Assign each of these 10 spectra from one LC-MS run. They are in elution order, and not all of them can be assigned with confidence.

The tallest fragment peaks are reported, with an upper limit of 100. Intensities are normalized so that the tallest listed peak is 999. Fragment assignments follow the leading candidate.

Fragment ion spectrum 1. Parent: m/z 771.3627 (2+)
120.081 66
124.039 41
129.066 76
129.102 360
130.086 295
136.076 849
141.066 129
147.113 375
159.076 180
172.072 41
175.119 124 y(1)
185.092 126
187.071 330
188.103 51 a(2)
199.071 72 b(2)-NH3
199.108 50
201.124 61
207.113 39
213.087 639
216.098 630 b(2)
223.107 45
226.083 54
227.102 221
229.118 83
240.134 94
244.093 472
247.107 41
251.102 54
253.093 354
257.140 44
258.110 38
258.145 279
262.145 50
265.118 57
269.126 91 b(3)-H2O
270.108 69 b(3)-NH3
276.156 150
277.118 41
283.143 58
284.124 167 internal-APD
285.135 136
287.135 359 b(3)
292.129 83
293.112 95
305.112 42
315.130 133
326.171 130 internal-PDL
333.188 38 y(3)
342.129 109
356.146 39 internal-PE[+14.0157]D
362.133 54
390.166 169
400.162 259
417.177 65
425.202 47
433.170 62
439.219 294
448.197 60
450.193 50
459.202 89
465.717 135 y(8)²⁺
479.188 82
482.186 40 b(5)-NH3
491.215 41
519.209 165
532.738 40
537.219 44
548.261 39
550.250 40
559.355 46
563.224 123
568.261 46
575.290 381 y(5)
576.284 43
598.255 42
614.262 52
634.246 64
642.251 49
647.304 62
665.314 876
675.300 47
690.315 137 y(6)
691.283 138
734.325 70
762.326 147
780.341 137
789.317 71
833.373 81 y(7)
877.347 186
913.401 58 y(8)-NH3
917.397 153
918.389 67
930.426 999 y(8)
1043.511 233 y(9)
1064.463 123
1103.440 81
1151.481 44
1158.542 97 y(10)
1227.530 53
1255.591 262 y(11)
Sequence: TNAPDLPE[+14.0157]DNQASR (fairly high)
Measured neutral mass: 1540.711 Da

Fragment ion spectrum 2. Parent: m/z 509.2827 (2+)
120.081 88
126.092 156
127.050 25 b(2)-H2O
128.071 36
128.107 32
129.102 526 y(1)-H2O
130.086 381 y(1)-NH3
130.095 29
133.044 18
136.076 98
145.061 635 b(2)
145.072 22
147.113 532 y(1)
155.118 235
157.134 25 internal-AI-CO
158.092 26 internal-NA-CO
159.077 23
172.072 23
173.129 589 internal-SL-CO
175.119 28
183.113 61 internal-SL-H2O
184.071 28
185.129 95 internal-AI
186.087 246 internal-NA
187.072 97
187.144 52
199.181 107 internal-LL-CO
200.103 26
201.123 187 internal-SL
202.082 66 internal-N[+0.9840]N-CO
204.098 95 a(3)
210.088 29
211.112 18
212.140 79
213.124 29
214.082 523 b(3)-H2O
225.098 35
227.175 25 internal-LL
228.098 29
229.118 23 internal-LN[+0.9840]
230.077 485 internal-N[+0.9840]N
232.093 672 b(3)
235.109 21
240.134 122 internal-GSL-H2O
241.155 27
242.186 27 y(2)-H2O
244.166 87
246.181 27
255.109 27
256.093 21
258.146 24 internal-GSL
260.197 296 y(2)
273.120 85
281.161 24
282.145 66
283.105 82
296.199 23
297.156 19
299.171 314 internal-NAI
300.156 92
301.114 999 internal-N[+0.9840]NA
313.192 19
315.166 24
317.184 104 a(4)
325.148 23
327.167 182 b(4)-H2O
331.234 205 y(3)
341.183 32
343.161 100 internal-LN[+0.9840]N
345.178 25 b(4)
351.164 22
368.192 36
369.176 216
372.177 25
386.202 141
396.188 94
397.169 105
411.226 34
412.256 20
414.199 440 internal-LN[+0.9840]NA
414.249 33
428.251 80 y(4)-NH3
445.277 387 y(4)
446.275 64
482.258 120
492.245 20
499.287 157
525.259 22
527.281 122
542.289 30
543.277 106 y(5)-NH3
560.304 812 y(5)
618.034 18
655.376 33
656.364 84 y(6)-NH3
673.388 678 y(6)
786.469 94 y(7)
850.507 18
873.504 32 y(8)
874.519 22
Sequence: SGSLLN[+0.9840]NAIK (high)
Measured neutral mass: 1016.551 Da

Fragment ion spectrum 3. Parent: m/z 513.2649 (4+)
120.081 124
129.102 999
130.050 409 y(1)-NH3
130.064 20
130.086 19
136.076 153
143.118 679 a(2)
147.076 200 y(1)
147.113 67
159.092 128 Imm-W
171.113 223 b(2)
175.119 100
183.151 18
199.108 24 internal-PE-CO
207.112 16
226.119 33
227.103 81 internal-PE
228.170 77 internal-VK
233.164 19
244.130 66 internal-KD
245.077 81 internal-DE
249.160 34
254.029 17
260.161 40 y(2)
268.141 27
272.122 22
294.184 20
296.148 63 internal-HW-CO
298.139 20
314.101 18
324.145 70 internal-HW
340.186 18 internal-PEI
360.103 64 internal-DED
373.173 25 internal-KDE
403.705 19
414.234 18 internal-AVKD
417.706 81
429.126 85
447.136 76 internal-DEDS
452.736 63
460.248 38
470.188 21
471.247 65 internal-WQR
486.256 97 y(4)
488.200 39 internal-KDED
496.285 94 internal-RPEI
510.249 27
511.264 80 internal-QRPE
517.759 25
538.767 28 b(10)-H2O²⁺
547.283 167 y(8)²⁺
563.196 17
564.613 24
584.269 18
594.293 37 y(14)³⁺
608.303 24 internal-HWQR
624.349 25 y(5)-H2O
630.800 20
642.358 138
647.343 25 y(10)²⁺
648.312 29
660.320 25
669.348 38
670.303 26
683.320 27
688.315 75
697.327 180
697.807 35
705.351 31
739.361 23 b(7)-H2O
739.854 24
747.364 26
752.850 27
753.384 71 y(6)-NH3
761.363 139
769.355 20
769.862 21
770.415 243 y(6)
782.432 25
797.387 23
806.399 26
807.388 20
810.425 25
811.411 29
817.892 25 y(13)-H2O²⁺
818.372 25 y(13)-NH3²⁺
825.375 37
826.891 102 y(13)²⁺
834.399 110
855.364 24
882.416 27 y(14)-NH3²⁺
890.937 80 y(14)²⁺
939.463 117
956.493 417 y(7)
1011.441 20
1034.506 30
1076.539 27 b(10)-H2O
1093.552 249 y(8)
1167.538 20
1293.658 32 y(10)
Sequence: VAVKDEDSIHWQRPEIQ (high)
Measured neutral mass: 2049.030 Da

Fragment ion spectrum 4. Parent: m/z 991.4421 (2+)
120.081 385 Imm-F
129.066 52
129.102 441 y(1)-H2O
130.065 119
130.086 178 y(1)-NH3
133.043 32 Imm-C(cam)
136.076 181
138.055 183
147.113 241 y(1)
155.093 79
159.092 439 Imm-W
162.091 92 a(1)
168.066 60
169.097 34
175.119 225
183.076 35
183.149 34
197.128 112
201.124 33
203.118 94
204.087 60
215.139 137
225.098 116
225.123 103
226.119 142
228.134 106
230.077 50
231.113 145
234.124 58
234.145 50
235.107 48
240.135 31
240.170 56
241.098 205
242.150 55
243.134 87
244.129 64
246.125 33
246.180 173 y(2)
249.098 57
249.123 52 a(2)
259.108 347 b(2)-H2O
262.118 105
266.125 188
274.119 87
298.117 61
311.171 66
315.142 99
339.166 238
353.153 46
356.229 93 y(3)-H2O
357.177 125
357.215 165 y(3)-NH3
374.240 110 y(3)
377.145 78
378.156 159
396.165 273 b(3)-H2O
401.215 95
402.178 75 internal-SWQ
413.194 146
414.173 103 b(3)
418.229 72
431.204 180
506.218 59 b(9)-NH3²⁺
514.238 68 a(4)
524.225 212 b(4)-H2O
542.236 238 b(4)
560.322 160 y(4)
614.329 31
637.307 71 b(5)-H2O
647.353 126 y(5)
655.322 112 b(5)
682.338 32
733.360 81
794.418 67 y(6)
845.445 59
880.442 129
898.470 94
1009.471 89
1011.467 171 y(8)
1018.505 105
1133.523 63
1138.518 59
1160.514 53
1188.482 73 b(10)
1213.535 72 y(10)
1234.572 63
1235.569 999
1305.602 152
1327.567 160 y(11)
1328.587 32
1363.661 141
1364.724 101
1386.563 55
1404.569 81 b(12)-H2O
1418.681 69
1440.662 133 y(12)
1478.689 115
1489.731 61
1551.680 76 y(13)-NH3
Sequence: [+42.0106]-FSHQLNSDGC[+57.0215]FSWQVK (medium)
Measured neutral mass: 1980.870 Da

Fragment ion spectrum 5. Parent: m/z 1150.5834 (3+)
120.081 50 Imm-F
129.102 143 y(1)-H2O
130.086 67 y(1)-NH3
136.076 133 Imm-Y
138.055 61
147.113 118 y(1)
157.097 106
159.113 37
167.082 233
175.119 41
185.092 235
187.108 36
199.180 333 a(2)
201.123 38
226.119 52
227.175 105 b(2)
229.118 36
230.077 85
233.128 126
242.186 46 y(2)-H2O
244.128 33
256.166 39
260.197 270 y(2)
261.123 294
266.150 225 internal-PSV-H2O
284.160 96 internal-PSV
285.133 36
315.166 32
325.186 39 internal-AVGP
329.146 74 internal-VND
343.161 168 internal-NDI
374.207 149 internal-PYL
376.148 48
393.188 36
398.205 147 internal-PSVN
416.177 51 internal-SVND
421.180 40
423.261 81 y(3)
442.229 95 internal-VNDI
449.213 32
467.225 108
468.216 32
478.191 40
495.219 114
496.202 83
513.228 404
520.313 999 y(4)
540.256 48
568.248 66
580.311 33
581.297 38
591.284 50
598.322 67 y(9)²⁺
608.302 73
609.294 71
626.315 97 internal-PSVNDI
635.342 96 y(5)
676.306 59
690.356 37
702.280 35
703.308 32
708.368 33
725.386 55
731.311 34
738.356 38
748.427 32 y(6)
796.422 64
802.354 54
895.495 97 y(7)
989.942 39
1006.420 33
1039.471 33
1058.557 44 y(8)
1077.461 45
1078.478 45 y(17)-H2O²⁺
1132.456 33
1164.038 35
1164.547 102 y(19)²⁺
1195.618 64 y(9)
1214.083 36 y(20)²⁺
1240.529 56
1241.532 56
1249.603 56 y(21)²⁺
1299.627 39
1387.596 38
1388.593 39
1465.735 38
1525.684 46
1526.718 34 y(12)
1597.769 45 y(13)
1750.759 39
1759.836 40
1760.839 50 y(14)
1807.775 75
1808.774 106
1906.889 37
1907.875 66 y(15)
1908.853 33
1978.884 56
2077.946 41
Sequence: LLPSVNDIVAVGPEHFYATN[+0.9840]DHYFIDPYLK with an M+1 precursor (fairly high)
Measured neutral mass: 3448.728 Da (M+1 peak)

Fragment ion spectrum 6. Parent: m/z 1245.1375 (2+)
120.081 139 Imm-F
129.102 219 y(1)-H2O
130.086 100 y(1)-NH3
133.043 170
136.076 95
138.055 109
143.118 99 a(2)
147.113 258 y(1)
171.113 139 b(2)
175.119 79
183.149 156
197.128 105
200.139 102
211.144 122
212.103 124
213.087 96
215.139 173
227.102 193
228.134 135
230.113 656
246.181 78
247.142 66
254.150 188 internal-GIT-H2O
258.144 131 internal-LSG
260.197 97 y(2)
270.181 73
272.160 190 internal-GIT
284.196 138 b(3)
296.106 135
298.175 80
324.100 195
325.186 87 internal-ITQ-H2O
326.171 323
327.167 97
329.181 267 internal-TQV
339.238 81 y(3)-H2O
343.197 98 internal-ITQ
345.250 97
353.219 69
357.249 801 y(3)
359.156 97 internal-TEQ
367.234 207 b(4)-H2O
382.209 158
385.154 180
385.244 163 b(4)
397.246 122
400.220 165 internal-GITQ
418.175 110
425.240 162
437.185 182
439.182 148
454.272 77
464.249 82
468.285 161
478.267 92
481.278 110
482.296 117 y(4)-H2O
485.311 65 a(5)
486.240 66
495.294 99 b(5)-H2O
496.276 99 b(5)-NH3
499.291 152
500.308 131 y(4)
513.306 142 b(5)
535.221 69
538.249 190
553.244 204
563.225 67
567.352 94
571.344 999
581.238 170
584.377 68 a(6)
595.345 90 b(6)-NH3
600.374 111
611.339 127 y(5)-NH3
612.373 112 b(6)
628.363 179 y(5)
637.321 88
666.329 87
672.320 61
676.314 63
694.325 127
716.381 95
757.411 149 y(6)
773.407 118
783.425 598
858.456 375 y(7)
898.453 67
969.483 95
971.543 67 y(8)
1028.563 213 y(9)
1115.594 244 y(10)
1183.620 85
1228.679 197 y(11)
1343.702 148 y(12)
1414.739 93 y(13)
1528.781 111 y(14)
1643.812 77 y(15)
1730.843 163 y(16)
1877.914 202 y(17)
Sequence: LGITQVFSDNADLSGITEQE[+14.0157]PLK (fairly high)
Measured neutral mass: 2488.260 Da

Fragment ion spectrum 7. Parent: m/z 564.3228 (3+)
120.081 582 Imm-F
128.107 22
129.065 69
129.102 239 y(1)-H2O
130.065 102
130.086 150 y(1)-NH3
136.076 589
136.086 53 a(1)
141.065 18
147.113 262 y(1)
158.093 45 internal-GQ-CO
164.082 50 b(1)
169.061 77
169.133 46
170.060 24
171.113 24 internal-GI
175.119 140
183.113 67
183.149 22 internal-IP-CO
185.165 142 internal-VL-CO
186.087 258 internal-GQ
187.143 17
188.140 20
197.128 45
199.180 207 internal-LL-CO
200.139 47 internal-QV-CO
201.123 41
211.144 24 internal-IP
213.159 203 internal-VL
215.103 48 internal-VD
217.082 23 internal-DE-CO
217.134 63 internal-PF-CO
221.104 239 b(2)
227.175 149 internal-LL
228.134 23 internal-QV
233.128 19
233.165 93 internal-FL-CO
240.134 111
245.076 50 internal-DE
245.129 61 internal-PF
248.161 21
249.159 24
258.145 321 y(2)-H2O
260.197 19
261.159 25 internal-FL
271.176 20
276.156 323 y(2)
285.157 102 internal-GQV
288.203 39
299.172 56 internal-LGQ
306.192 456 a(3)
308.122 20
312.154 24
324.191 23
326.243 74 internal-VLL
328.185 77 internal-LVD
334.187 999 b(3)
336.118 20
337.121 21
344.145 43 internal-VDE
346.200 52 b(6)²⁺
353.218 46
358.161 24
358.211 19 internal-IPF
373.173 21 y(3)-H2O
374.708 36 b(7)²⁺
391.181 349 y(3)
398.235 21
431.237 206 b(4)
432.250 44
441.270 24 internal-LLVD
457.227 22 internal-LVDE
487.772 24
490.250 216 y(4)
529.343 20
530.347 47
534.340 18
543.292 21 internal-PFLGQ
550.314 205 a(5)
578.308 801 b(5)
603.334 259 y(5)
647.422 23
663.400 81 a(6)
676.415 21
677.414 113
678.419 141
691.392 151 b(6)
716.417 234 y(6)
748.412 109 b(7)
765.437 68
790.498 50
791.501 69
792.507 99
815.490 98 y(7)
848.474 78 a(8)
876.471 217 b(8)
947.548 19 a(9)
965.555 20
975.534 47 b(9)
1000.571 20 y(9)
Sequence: [+26.0157]-HGIPFLGQVLLVDEK (fairly high)
Measured neutral mass: 1689.947 Da

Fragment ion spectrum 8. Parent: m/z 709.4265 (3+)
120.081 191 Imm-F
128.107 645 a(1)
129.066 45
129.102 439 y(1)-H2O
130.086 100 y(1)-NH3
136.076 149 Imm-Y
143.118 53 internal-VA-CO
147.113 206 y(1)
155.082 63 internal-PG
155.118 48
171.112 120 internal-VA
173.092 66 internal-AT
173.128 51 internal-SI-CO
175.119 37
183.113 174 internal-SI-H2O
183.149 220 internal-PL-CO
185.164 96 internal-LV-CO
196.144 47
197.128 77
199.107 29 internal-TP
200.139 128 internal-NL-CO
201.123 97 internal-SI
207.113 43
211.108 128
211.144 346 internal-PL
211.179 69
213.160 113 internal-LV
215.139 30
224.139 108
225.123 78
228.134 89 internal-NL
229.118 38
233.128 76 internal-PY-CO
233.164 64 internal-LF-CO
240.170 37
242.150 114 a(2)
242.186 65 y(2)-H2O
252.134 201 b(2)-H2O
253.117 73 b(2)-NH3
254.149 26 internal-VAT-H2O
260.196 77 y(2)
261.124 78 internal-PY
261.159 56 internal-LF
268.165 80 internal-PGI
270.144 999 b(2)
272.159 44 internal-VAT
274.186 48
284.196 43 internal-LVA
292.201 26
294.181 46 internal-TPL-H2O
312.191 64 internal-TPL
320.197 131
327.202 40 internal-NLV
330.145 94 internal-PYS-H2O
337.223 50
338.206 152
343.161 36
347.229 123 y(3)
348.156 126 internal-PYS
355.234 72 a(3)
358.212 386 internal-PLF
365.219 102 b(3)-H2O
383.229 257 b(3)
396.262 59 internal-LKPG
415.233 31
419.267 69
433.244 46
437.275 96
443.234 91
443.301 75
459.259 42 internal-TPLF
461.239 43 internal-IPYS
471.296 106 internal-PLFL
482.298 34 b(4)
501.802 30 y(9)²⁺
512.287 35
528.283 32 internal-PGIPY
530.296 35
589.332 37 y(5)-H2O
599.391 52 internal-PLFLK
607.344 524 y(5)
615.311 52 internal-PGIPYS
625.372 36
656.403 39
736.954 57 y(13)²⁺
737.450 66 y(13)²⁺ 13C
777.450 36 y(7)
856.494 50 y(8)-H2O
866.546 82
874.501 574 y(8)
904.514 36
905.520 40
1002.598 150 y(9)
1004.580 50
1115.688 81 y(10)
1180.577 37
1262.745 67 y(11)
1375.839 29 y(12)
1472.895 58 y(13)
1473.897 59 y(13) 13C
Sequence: [+42.0106]-LNLVATPLFLKPGIPYSIK (medium)
Measured neutral mass: 2125.258 Da

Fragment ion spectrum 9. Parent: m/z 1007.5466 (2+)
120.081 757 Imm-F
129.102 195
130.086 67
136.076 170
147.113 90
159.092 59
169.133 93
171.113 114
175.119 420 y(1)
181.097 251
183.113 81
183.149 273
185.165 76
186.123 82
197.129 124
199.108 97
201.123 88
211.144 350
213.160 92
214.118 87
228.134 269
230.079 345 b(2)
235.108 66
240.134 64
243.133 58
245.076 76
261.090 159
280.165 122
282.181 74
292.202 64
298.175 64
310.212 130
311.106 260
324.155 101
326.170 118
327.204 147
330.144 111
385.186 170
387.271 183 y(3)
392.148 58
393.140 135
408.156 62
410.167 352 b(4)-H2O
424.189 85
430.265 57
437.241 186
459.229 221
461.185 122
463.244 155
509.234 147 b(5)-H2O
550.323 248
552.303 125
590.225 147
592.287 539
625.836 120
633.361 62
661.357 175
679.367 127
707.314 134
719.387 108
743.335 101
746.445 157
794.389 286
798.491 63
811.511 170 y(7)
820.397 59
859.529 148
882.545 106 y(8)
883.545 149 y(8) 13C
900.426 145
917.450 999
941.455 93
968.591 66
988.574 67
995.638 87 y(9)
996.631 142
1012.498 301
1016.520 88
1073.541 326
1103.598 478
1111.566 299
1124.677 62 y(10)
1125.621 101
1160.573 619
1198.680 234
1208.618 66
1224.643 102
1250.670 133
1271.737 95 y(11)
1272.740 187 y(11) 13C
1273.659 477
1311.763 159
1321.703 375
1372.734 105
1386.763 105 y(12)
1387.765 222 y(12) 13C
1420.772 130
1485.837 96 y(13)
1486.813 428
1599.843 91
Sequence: DNPTVVDFELAPIVDLVR with an M+2 precursor (high)
Measured neutral mass: 2013.079 Da (M+2 peak)

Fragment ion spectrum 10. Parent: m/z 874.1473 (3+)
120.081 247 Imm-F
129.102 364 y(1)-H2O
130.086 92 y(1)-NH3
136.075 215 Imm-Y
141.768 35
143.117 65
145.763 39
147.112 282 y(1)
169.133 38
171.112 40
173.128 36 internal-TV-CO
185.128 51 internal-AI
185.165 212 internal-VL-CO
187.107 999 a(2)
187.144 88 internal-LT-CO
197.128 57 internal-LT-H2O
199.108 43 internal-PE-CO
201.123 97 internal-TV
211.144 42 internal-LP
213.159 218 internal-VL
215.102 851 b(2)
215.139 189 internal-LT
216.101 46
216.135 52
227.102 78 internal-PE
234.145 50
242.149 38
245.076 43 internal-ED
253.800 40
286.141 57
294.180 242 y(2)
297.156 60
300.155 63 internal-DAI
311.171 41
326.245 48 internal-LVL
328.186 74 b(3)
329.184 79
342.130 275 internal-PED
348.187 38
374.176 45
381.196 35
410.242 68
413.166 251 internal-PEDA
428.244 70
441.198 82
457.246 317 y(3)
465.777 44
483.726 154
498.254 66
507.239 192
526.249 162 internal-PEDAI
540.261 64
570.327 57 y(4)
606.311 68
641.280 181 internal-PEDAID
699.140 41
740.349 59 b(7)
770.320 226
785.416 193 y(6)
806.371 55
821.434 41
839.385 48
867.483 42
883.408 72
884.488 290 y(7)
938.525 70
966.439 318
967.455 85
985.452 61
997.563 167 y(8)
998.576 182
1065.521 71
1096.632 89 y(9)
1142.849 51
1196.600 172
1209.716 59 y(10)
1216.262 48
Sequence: DVLPEDAIDELTVLVLVNTIYFK with an M+1 precursor (high)
Measured neutral mass: 2619.420 Da (M+1 peak)

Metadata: Proteolytic enzyme: trypsin. Spectrometer: Q Exactive.